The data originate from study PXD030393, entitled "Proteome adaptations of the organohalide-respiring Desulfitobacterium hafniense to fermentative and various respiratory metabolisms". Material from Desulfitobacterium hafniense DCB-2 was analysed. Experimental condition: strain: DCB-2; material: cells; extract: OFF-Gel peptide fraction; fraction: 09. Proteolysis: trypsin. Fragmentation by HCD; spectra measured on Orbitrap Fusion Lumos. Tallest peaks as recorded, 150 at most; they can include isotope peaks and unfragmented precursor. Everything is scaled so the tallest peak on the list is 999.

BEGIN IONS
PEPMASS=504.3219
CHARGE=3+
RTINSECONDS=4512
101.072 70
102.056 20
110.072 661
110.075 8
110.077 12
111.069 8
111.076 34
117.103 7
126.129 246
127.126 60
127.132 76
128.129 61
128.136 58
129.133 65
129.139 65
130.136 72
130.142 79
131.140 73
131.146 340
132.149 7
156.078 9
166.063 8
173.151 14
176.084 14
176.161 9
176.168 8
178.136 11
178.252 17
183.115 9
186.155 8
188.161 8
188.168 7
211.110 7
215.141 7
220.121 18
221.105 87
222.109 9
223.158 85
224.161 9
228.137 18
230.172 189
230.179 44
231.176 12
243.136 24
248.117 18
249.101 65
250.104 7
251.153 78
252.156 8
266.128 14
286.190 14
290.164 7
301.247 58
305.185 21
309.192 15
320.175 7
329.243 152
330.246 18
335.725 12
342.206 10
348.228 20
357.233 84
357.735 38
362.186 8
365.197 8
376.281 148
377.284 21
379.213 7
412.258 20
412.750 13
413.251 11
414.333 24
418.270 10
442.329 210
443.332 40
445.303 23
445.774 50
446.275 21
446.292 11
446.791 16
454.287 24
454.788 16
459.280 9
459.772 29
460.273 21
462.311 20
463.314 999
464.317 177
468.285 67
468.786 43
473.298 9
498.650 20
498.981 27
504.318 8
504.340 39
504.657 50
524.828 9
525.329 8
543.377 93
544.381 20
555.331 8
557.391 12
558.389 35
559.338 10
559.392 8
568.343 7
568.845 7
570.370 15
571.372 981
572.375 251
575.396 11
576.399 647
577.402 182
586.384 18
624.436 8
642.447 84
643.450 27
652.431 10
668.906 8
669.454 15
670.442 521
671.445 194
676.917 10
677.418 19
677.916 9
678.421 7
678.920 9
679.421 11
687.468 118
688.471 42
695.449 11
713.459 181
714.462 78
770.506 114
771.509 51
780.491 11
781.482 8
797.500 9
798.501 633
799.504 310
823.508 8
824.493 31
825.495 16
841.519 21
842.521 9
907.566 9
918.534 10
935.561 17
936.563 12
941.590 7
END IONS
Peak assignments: 463.314 y2, 571.372 b3, 110.072 imm. H, 576.399 y3, 798.501 b5, 670.442 b4, 131.146 reporter, 799.504 b5 M+1, 572.375 b3 M+1, 126.129 reporter, 442.329 b2, 671.445 b4 M+1, 230.172 cleaved tag, 577.402 y3 M+1, 713.459 y4, 464.317 y2 M+1, 329.243 b1, 376.281 y1, 770.506 a5, 543.377 a3, 223.158 y2-H2O²⁺, 357.233 y4²⁺, 642.447 a4, 130.142 reporter, 251.153 int(HL), 714.462 y4 M+1, 127.132 reporter, 131.140 reporter, 130.136 reporter, 101.072 imm. Q, 468.285 b6²⁺, 129.139 reporter, 129.133 reporter, 128.129 reporter, 127.126 reporter, 128.136 reporter, 301.247 a1, 771.509 a5 M+1, 468.786 b6²⁺ M+1, 443.332 b2 M+1, 357.735 y4²⁺ M+1, 558.389 y3-H2O, 824.493 y5-NH3, 459.772 b6-NH3²⁺, 643.450 a4 M+1, 498.981 precursor-NH3³⁺ M+1, 243.136 int(IE), 414.333 a2, 445.303 y2-H2O, 377.284 y1 M+1, 841.519 y5, 460.273 b6-NH3²⁺ M+1, 102.056 imm. E, 544.381 a3 M+1, 348.228 y4-H2O²⁺, 498.650 precursor-NH3³⁺, 412.258 y5-H2O²⁺, 228.137 int(VQ), 330.246 b1 M+1, 935.561 b6, 825.495 y5-NH3 M+1, 266.128 int(QH), 412.750 y5-NH3²⁺, 231.176 cleaved tag M+1, 936.563 b6 M+1, 695.449 y4-H2O, 780.491 b5-H2O, 413.251 y5-NH3²⁺ M+1, 342.206 int(IEV), 559.338 b8-H2O²⁺, 918.534 b6-NH3, 652.431 b4-H2O, 842.521 y5 M+1, 907.566 a6, 459.280 b6-H2O²⁺, 524.828 b7²⁺, 781.482 b5-NH3, 525.329 b7²⁺ M+1, 365.197 int(VQH), 559.392 y3-H2O M+1, 252.156 int(HL) M+1, 823.508 y5-H2O, 215.141 int(IE-CO), 132.149 reporter M+1, 568.845 b8²⁺ M+1, 379.213 int(QHL), 568.343 b8²⁺
Putative IDs:
* (tmt)-VIEVQHLSK(tmt) (firm)
PTMs: a TMT 6/10/11-plex tag on the N-terminus and a TMT 6/10/11-plex tag on K9
Calculated monoisotopic mass: 1509.9285 Da
Error: +10.2 ppm
Intensity explained: 89%
Bond coverage: 8 of 8
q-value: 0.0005
Protein match: ABC transporter related (Dhaf_2298, B8FT95)
Taxon: Desulfitobacterium hafniense